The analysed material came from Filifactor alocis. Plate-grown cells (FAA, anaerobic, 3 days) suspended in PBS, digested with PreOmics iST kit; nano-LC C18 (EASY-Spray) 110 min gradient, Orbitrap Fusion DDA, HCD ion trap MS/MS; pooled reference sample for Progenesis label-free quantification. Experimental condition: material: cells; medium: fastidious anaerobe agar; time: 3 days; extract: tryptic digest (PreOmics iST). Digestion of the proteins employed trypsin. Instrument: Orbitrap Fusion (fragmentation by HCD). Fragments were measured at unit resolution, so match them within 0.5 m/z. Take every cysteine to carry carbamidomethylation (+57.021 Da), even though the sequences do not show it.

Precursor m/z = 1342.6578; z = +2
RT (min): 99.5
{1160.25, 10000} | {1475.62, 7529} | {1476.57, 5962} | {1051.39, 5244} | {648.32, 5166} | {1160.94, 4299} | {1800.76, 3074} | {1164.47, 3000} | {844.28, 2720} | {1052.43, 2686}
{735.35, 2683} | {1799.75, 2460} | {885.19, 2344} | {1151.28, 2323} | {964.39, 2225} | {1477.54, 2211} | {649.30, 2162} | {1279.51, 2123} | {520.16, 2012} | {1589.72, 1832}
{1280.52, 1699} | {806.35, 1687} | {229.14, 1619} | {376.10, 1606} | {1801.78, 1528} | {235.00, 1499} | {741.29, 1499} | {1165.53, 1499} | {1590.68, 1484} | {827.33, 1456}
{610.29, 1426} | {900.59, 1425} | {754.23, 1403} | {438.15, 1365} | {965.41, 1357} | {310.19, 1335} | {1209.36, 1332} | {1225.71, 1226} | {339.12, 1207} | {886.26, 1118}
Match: AYMPMFGSPLNPVDISGTASPIQYK
Certainty: 0.99
Lower-ranked matches: -
Chemical formula: C122H186N28O36S2; Theoretical neutral mass: 2683.3026 Da; Precursor error: -0.6 ppm; Matched intensity: 76%; Bond coverage: 15 of 24; Measured neutral mass: 2683.301 Da
Identified fragments:
{1160.25, 10000} y22^2 | {1475.62, 7529} y14 | {1476.57, 5962} y14+i | {1051.39, 5244} y10 | {648.32, 5166} y5 | {1160.94, 4299} unassigned | {1800.76, 3074} y17+i | {1164.47, 3000} y11 | {844.28, 2720} unassigned | {1052.43, 2686} y10+i
{735.35, 2683} y6 | {1799.75, 2460} y17 | {885.19, 2344} b8 | {1151.28, 2323} unassigned | {964.39, 2225} y9 | {1477.54, 2211} unassigned | {649.30, 2162} y5+i | {1279.51, 2123} y12 | {520.16, 2012} unassigned | {1589.72, 1832} y15
{1280.52, 1699} y12+i | {806.35, 1687} y7 | {229.14, 1619} unassigned | {376.10, 1606} unassigned | {1801.78, 1528} unassigned | {235.00, 1499} b2 | {741.29, 1499} b6 | {1165.53, 1499} y11+i | {1590.68, 1484} y15+i | {827.33, 1456} unassigned
{610.29, 1426} unassigned | {900.59, 1425} y17^2 | {754.23, 1403} unassigned | {438.15, 1365} y3 | {965.41, 1357} y9+i | {310.19, 1335} y2 | {1209.36, 1332} b11 | {1225.71, 1226} y23^2 | {339.12, 1207} unassigned | {886.26, 1118} b8+i